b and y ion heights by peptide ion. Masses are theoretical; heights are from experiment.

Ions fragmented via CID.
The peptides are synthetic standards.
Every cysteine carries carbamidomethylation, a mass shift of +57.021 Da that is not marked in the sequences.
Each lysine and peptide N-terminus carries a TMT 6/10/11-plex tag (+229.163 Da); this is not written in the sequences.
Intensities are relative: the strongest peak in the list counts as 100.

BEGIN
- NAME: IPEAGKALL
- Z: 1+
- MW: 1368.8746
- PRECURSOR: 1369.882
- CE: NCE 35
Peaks
[569.350, 3.0] "b3"
[640.387, 2.0] "b4"
[673.481, 2.0] "y4"
[697.408, 1.0] "b5"
[730.502, 5.0] "y5"
[801.540, 12.0] "y6"
[1027.635, 100.0] "y8"
[1054.666, 24.0] "b6"
[1125.703, 34.0] "b7"
[1238.787, 39.0] "b8"
END

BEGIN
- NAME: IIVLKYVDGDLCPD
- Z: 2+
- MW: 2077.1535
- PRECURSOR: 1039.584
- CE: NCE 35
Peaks
[343.254, 3.0] "b1"
[391.128, 2.0] "y3"
[456.338, 4.0] "b2"
[555.407, 5.0] "b3"
[644.444, 5.0] "b7^2+"
[668.491, 4.0] "b4"
[701.957, 47.0] "b8^2+"
[730.468, 1.0] "b9^2+"
[787.982, 46.0] "b10^2+"
[844.524, 23.0] "b11^2+"
[924.539, 100.0] "b12^2+"
[973.065, 2.0] "b13^2+"
[1188.812, 4.0] "b6"
[1287.880, 7.0] "b7"
[1402.907, 11.0] "b8"
[1410.677, 3.0] "y10"
[1459.929, 1.0] "b9"
[1523.761, 3.0] "y11"
[1574.956, 4.0] "b10"
[1622.830, 2.0] "y12"
[1688.040, 7.0] "b11"
[1735.914, 3.0] "y13"
[1848.071, 3.0] "b12"
END

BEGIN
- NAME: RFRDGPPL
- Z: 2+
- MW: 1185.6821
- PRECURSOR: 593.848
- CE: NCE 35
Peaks
[229.155, 11.0] "y2"
[326.207, 15.0] "y3"
[327.682, 3.0] "y6^2+"
[383.229, 15.0] "y4"
[386.271, 11.0] "b1"
[402.738, 100.0] "b4^2+"
[431.248, 13.0] "b5^2+"
[479.775, 15.0] "b6^2+"
[498.256, 7.0] "y5"
[528.301, 30.0] "b7^2+"
[533.340, 7.0] "b2"
[654.357, 2.0] "y6"
[689.441, 11.0] "b3"
[801.425, 16.0] "y7"
[804.468, 31.0] "b4"
[861.489, 7.0] "b5"
[958.542, 2.0] "b6"
END